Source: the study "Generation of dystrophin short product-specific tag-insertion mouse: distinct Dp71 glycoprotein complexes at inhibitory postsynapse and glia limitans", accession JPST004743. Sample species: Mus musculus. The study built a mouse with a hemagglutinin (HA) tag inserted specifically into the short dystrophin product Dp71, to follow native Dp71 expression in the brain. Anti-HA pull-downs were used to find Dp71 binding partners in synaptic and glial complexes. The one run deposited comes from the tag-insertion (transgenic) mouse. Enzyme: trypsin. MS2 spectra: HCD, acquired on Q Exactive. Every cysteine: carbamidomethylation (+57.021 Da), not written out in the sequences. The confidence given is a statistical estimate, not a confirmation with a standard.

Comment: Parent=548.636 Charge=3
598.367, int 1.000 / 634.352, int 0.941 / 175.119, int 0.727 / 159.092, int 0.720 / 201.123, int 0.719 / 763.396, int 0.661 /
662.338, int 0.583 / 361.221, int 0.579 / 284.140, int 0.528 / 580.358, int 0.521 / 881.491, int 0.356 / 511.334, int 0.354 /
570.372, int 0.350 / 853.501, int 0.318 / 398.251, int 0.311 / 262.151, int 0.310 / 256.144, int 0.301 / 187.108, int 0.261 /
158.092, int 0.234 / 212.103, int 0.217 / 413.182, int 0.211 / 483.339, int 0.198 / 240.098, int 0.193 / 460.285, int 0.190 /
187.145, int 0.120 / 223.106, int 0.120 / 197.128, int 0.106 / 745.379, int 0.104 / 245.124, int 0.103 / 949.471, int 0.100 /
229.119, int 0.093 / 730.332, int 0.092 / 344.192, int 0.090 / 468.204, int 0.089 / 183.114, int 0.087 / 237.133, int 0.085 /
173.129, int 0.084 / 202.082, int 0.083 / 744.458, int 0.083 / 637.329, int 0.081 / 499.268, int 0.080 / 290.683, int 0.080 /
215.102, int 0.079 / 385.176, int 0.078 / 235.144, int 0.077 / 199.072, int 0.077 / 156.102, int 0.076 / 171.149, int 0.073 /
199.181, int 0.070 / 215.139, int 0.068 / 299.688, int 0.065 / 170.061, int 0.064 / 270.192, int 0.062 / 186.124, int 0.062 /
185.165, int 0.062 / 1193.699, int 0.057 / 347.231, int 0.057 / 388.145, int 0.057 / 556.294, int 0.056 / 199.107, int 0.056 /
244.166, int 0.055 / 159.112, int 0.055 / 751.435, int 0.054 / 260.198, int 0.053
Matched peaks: y1 175.119, y2 262.151, y3 361.221, y4 460.285, y6 634.352, y7 763.396, y8 949.471, b2 270.192, b3 398.251, b4 511.334, b5 598.367, b5^2+ 299.688, b7 881.491, y1-NH3 158.092, y2-NH3 245.124, y3-NH3 344.192, y7-H2O 745.379, b5-H2O 580.358, b5-H2O^2+ 290.683, a4 483.339, a5 570.372, a7 853.501, SV-CO internal 159.112, LS-CO internal 173.129, LS-H2O internal 183.114, SV internal 187.108, LS internal 201.123, PW-CO internal 256.144, PW internal 284.140, PWE internal 413.182, Imm-W 159.092
Rank 1: RLQLSPWESSVVSR - confident
Modified residues: none
Elemental formula: C72H118N22O22
Matched intensity: 77%
Backbone bonds with an ion: 11 of 13
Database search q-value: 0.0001
Protein: Ensconsin (Map7, O88735)
Position in protein: 215-228
Organism: Mus musculus
Observed mass: 1642.886 Da